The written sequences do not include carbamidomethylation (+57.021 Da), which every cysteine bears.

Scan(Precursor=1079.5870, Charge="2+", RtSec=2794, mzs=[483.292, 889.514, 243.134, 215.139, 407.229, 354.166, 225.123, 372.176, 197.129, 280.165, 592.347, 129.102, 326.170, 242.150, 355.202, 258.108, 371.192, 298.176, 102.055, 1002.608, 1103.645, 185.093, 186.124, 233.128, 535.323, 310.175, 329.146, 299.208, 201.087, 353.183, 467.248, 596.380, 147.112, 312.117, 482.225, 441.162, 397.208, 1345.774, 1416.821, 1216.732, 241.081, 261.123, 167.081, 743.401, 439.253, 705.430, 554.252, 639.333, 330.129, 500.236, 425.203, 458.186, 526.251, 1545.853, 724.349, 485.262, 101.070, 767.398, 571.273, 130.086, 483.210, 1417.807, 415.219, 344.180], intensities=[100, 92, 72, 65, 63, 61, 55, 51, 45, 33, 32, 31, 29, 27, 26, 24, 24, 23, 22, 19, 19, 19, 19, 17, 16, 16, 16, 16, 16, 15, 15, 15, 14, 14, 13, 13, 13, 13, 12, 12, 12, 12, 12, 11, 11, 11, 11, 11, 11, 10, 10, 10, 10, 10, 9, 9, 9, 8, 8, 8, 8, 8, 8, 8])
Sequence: ELELQEAELTLPSLGKPYK
Reliability: firm, 99%
Calculated monoisotopic mass: 2157.1569 Da
Precursor mass error: +1.2 ppm
Bonds covered: 16 of 18
Order not fixed by the main ion series: E1-L2, P12-S13
Labelled peaks: internal PSLGK 483.292 | y8 889.514 | b2 243.134 | a2 215.139 | y3 407.229 | b3-H2O 354.166 | b2-H2O 225.123 | b3 372.176 | internal LPS-H2O 280.165 | y5 592.347 | y1-H2O 129.102 | internal LQ 242.150 | internal QE 258.108 | internal ELQ 371.192 | internal LPS 298.176 | a1 102.055 | y9 1002.608 | y10 1103.645 | internal PS 185.093 | internal GK 186.124 | internal PY-CO 233.128 | y4 535.323 | y2 310.175 | internal QEA 329.146 | internal LGK 299.208 | internal EA 201.087 | internal ELQ-H2O 353.183 | b4-H2O 467.248 | y1 147.112 | internal EAE-H2O 312.117 | y12 1345.774 | y13 1416.821 | y11 1216.732 | internal PY 261.123 | internal PS-H2O 167.081 | y6 705.430 | internal EAE 330.129 | internal ELQE 500.236 | internal QEAE 458.186 | y14 1545.853 | b6-H2O 724.349 | b4 485.262 | imm. Q 101.070 | y1-NH3 130.086 | internal AELT 415.219 | a3 344.180

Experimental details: The sample: run type: standard. Peptide fragmentation: HCD. The sample consists of synthetic peptides.